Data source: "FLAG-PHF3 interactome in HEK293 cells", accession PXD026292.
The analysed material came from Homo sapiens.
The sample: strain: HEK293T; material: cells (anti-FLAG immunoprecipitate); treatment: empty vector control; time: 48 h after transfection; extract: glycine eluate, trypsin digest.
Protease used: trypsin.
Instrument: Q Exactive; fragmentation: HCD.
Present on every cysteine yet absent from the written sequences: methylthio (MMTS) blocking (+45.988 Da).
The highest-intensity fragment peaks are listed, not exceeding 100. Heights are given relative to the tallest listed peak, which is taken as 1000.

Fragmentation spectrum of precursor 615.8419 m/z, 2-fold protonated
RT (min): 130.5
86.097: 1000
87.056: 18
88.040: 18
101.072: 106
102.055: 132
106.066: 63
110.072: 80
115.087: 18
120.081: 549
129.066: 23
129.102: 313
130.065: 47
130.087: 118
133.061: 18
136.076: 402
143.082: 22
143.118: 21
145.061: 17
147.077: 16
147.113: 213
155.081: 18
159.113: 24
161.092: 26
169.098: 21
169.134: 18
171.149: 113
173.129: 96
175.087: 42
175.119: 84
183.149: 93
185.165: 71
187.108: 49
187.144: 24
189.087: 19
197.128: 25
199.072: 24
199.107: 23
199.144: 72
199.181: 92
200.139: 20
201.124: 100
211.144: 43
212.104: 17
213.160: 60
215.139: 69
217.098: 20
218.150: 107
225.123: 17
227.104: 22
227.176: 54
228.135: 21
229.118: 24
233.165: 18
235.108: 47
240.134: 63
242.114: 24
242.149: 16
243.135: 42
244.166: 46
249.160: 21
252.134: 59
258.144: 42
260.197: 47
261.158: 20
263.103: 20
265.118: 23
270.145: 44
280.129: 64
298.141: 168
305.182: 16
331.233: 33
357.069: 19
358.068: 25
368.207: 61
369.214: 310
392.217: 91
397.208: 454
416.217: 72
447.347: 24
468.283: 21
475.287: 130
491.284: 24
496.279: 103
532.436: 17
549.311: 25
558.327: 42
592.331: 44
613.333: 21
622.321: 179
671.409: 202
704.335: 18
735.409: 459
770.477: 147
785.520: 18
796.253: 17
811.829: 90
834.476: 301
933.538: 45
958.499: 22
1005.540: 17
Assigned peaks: y1 +K at 147.113; y2 +A at 218.150; y3 +L at 331.233; y5 +GS at 475.287; y6 +M(+15.99) at 622.321; y7 +L at 735.409; y7^2 at 368.207; y8 +V at 834.476; y9 +V at 933.538; b2 +(-17.03)-QS at 199.072; b3 +V at 298.141; b4 +V at 397.208; b5 +V at 496.279; y1-H2O at 129.102; y1-NH3 at 130.087; y2-H2O at 200.139; y2-NH3 at 201.124; y6-CH4SO at 558.327; y7-CH4SO at 671.409; y8-CH4SO at 770.477; b3-H2O at 280.129; b6-NH3 at 592.331; a3 at 270.145; a4 at 369.214; a5 at 468.283; int. GS at 145.061; int. SV-CO at 159.113; int. SV-H2O at 169.098; int. VV-CO at 171.149; int. VL-CO at 185.165; int. SV at 187.108; int. VV at 199.144; int. VL at 213.160; int. GSL-H2O at 240.134; int. GSL at 258.144; imm(L/I) at 86.097; imm(Q) at 101.072
Matches:
1. (-17.03)-QSVVVLM(+15.99)GSLAK, probability 99%
Formula: C54H95N13O17S; Mass error: +0.2 ppm; Matched intensity: 63%; Cleavages seen: 9 of 11; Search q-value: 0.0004; Taxon: Homo sapiens; Order not fixed by the main ion series: Q1-S2, G8-S9